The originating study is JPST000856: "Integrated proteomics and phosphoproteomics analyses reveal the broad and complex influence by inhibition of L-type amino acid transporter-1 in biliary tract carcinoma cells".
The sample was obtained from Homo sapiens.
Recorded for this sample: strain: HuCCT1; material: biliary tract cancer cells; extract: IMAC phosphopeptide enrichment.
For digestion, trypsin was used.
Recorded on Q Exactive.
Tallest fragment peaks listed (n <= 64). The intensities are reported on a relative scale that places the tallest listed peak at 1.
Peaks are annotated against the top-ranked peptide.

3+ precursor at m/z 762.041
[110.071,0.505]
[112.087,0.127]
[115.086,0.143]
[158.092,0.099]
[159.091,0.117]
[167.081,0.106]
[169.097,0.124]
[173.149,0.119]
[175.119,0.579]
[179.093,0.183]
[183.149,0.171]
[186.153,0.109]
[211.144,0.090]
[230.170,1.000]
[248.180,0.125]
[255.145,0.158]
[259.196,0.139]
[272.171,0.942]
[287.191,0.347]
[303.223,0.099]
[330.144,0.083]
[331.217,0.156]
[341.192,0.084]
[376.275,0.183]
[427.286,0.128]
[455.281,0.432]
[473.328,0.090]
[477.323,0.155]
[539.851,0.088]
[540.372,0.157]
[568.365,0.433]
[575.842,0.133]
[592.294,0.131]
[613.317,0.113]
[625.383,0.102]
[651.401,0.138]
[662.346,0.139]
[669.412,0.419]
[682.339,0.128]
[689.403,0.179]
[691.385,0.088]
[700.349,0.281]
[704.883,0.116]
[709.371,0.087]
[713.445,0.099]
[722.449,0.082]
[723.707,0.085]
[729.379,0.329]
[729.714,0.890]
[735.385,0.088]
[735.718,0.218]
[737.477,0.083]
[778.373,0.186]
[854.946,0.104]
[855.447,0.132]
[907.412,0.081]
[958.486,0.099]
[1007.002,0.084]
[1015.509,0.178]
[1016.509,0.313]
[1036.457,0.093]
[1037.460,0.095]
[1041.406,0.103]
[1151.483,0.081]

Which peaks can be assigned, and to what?
m/z 175.119: y1 +R
m/z 272.171: y2 +P
m/z 287.191: b1 +(tmt)-G
m/z 455.281: b3 +PA
m/z 568.365: b4 +L
m/z 669.412: b5 +T
m/z 575.842: b9²⁺
m/z 704.883: b11²⁺ +EE
m/z 854.946: b14²⁺ +WGG
m/z 158.092: y1-NH3
m/z 255.145: y2-NH3
m/z 341.192: y3-H3PO4
m/z 592.294: y6-H3PO4
m/z 778.373: y7-H3PO4
m/z 907.412: y8-H3PO4
m/z 1036.457: y9-H3PO4
m/z 1151.483: y10-H3PO4
m/z 651.401: b5-H2O
m/z 259.196: a1
m/z 427.286: a3
m/z 540.372: a4
m/z 729.379: precursor-H3PO4³⁺
m/z 169.097: int. PA
m/z 183.149: int. PI-CO
m/z 211.144: int. PI
m/z 110.071: imm H
m/z 112.087: imm R-NH3
m/z 159.091: imm W
m/z 230.170: whole tag
m/z 855.447: b14²⁺ iso1
m/z 1037.460: y9-H3PO4 iso1

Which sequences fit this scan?
(tmt)-GPALTPIRDEEWGGHS(ph)PR
Match probability: 0.99
Next best: n/a

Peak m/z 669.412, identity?
The ion observed at m/z 669.412 is b5. It represents the first 5 residues (GPALT), charge 1+.

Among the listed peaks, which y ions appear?
y1 and y2.

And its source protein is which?
Lipolysis-stimulated lipoprotein receptor (LSR, Q86X29), residues 449 to 466.